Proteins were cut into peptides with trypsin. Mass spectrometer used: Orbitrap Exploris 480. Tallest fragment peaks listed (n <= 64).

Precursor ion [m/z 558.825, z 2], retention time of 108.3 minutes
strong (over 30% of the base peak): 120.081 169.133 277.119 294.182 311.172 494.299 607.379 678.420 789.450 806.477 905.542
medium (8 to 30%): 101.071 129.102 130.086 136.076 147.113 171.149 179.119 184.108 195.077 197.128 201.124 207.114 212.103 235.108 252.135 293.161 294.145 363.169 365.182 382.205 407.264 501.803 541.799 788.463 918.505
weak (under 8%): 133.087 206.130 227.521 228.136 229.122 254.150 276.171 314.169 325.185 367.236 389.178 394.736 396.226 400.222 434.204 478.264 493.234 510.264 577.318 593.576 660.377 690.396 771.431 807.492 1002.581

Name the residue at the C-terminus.
Lysine, i.e. K.

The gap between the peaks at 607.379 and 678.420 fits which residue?
The residue mass of alanine (A) is 71.037, which matches the gap of 71.041.

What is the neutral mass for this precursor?
The expression (m/z − 1.00728) × 2 evaluates to 1115.635 Da.

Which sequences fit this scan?
NPVQAISLFK [0.99]

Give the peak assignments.
mz,ion
147.113,y1
294.182,y2
407.264,y3
494.299,y4
607.379,y5
678.420,y6
806.477,y7
905.542,y8
1002.581,y9
501.803,y9++
212.103,b2
311.172,b3
510.264,b5
129.102,y1-H2O
130.086,y1-NH3
276.171,y2-H2O
788.463,y7-H2O
789.450,y7-NH3
394.736,y7-H2O++
195.077,b2-NH3
293.161,b3-H2O
294.145,b3-NH3
493.234,b5-NH3
184.108,a2
169.133,int. PV-CO
197.128,int. PV
201.124,int. IS
228.136,int. VQ
325.185,int. PVQ
396.226,int. PVQA
400.222,int. QAIS
101.071,Imm-Q
120.081,Imm-F

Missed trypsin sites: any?
None were missed.

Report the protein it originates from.
Heme A synthase COX15 (COX15, P40086), residues 272 to 281.